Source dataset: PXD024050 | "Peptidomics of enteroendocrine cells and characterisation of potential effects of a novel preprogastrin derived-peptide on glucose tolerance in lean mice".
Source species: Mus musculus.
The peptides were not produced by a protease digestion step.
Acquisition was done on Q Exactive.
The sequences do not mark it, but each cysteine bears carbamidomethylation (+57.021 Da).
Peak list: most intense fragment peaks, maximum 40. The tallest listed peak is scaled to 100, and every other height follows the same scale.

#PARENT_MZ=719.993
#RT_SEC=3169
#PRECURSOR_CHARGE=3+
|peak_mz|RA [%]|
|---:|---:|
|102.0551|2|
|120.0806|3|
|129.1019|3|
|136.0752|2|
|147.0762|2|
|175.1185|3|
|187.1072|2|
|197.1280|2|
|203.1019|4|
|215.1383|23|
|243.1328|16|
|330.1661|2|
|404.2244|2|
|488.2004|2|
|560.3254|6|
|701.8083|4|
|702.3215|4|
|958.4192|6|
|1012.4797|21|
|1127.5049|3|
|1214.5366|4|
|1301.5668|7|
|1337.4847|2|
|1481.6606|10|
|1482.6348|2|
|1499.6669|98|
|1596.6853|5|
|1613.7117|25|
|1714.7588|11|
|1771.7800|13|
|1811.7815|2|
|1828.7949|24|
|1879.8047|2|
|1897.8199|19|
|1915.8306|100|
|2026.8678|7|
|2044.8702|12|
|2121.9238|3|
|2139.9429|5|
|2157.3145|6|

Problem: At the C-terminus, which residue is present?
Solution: It is arginine (R).

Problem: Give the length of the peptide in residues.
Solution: It contains 21 residues.

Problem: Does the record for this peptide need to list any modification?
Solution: Nope.

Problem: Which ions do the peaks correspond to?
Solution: 175.1185 y1 +R, 404.2244 y4 +ASA, 560.3254 y5 +R, 1012.4797 y9, 1127.5049 y10 +D, 1214.5366 y11 +S, 1301.5668 y12 +S, 701.8083 y13^2+ +T, 1499.6669 y14 +P, 1613.7117 y15 +N, 1714.7588 y16 +T, 1771.7800 y17 +G, 1828.7949 y18 +G, 1915.8306 y19 +S, 958.4192 y19^2+, 2044.8702 y20 +E, 243.1328 b2 +LE, 330.1661 b3 +S, 1481.6606 y14-H2O, 1482.6348 y14-NH3, 1596.6853 y15-NH3, 1811.7815 y18-NH3, 1897.8199 y19-H2O, 2026.8678 y20-H2O, 215.1383 a2, 488.2004 internal PTSSD, 102.0551 immonium E, 136.0752 immonium Y

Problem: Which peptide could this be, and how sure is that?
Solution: LESGGTNPTSSDSYSDRASAR - very strong, 99%

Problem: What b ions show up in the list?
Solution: b2 and b3.

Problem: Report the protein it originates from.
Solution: Protein phosphatase 1 regulatory subunit 12B (Ppp1r12b, Q8BG95), residues 831 to 851.

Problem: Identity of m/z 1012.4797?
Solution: Peak m/z 1012.4797 -> y9: the last 9 residues (SYSDRASAR), charge 1+.